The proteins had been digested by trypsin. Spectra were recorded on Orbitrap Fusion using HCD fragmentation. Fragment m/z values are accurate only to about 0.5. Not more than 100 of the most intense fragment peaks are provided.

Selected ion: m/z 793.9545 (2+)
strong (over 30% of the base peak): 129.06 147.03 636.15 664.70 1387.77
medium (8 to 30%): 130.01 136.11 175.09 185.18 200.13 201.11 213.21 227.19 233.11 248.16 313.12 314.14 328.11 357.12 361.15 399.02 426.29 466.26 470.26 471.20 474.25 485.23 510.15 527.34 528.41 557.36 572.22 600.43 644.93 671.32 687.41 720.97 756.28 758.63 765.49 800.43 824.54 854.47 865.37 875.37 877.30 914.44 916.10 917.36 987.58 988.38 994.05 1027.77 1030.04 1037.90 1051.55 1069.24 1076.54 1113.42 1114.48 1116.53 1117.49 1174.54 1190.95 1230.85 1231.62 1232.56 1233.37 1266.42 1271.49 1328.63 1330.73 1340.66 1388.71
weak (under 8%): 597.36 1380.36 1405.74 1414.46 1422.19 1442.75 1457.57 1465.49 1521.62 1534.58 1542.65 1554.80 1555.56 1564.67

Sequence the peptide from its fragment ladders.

A precursor at m/z 793.9545 with charge 2+ means a neutral mass of 1585.894 Da.

y series, C-terminal residue first, counted from water plus a proton (19.018):
y1 147.03: +128.01 = K/Q
y2 248.16: +101.13 = T
y3 361.15: +112.99 = L/I
y4 474.25: +113.10 = L/I
y ion 987.58: +513.33 = unidentified residues
y ion 1116.53: +128.95 = E
y ion 1231.62: +115.09 = D
y ion 1330.73: +99.11 = V
y ion 1387.77: +57.04 = G
From the end of the y ladder to the whole peptide (MH+): 199.13 = a gap that may be A + K/Q (this step gives no order)

b ladder as read from the N-terminus, with a proton (1.007) as the base:
b2 200.13: +199.12 = a gap that may be A + K/Q (this step gives no order)
b ion 471.20: +271.07 = a gap that may be D + R (this step gives no order)
b ion 671.32: +200.12 = a gap that may be A + E, or C + P, or L/I + S, or T + V (this step gives no order)
b ion 1113.42: +442.10 = unidentified residues

b 671.32 plus y 987.58 differs from the neutral mass plus two protons by 70.99 = A

These steps get as far as [199.12 Da]GVDEA[442.10 Da]LLT(K/Q), leaving the gaps open. L stands for leucine or isoleucine, which have the same mass.

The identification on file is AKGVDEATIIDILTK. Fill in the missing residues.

The gap of 199.12 is AK, calculated 199.132.
The gap of 442.10 is TIID, calculated 442.243.
The peptide's calculated mass is 1585.893 Da.

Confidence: secure, 99%
Interpreted peaks:
129.06  y1-H2O
147.03  y1
200.13  b2
248.16  y2
328.11  a4
361.15  y3
471.20  b5
474.25  y4
557.36  b11++
572.22  a6
671.32  b7
720.97  b14++
758.63  y14++
987.58  y9
1113.42  b11
1116.53  y10
1117.49  y10 isotope
1231.62  y11
1330.73  y12
1387.77  y13
1388.71  y13 isotope